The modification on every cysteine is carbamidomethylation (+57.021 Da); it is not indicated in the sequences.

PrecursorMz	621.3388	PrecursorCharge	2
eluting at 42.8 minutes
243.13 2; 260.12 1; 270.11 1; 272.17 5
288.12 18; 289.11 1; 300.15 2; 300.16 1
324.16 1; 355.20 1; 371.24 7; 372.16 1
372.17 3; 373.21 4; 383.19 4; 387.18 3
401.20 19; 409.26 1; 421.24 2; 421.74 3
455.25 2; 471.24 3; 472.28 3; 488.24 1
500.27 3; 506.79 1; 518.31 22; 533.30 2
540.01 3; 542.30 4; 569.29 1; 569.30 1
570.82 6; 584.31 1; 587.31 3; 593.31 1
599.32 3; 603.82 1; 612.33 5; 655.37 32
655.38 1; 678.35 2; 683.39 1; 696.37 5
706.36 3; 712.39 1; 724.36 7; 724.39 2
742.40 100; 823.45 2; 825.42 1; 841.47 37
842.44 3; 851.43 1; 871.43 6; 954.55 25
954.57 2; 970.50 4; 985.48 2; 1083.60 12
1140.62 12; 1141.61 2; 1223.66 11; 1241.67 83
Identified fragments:
272.17  y2 +PR
371.24  y3 +V
518.31  y4 +F
655.37  y5 +H
742.40  y6 +S
841.47  y7 +V
421.24  y7++
954.55  y8 +L
1083.60  y9 +E
542.30  y9++
1140.62  y10 +G
570.82  y10++
288.12  b3 +TGE
401.20  b4 +L
500.27  b5 +V
587.31  b6 +S
724.36  b7 +H
871.43  b8 +F
970.50  b9 +V
724.39  y6-H2O
533.30  y9-H2O++
270.11  b3-H2O
383.19  b4-H2O
569.30  b6-H2O
706.36  b7-H2O
373.21  a4
472.28  a5
696.37  a7
612.33  prec-H2O++
1241.67  prec
243.13  int. EL
300.15  int. GEL
372.17  int. SHF
471.24  int. VSHF
Shortlist:
  TGELVSHFVPR	very strong
Molecular formula: C56H88N16O16 | Calculated mass: 1240.6564 Da | Mass error: +5.3 ppm | Share of listed intensity explained: 89% | Bonds covered: 9 of 10 | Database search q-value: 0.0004 | Neutral mass: 1240.663 Da | Peptide ends: one end was not made by the enzyme | Stretches of unproven order: P10-R11

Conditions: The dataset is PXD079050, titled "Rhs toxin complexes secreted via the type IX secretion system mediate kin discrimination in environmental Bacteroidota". The sample is from Chryseobacterium nematophagum. The study asks how Rhs toxin complexes (RtnA, RtnB, RtnC) of Chryseobacterium nematophagum are secreted and whether secretion depends on the type IX secretion system. Culture supernatant proteins (secretomes) from wild type and a T9SS mutant were compared by label-free proteomics, three replicates each. Experimental condition: material: culture supernatant (secreted proteins); genotype: wild type; time: overnight culture; extract: TCA precipitation. The protease here was trypsin. Instrument = timsTOF HT.